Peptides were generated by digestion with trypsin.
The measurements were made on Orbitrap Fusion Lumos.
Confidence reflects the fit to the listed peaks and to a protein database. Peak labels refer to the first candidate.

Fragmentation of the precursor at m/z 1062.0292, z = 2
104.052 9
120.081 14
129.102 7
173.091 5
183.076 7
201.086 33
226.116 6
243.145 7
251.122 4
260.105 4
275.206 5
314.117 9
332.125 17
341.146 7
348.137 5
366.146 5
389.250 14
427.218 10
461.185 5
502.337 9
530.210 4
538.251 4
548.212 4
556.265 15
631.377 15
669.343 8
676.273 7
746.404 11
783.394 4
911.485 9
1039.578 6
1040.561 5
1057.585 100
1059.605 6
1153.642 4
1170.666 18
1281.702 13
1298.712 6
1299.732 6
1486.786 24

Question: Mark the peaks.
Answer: {"104.05": "imm. M", "120.08": "imm. F", "129.10": "y1-H2O", "173.09": "a2", "183.08": "b2-H2O", "201.09": "b2", "243.15": "internal NK", "260.11": "internal MQ", "275.21": "y2", "314.12": "b3-H2O", "332.13": "b3", "348.14": "internal MFS-H2O", "366.15": "internal MFS", "389.25": "y3", "427.22": "internal PTLD", "461.19": "b4-H2O", "502.34": "y4", "548.21": "b5-H2O", "631.38": "y5", "669.34": "internal PTLDEI", "676.27": "b7-H2O", "746.40": "y6", "1039.58": "y9-H2O", "1040.56": "y9-NH3", "1057.59": "y9", "1153.64": "y10-NH3", "1170.67": "y10", "1281.70": "y11-NH3", "1298.71": "y11", "1486.79": "y13"}

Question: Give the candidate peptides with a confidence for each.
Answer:
1. EAMFSAGMQLPTLDEINKK [confident, 99%]

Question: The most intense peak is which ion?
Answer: m/z 1057.585: y9, the last 9 residues (PTLDEINKK), charge 1+.

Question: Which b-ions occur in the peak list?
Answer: b2 and b3.

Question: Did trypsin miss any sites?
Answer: 1: after K18.